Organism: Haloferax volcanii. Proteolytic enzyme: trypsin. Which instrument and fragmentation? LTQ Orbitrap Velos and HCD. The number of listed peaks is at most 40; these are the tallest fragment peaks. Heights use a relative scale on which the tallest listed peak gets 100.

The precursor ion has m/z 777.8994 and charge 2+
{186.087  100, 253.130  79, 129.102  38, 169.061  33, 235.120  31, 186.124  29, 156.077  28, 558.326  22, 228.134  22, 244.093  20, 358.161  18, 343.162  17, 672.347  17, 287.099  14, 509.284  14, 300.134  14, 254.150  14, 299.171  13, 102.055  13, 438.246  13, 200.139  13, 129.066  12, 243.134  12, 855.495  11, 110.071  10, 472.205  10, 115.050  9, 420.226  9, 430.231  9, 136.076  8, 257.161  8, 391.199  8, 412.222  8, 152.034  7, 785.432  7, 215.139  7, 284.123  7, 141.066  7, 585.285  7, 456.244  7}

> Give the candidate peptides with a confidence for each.
GQLEDLNIYAGKPH
Conf.: 99%

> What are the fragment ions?
102.055 imm(E)
110.071 imm(H)
129.066 internal AG
136.076 imm(Y)
156.077 y1
169.061 b2-NH3
186.087 b2
186.124 internal GK
200.139 internal LN-CO
215.139 internal LE-CO
228.134 internal LN
235.120 y2-H2O
243.134 internal LE
253.130 y2
257.161 internal AGK
299.171 b3
343.162 internal DLN
358.161 internal LED
391.199 internal NIY
420.226 internal YAGK
438.246 y4
456.244 internal DLNI
472.205 internal EDLN
509.284 y5
672.347 y6
785.432 y7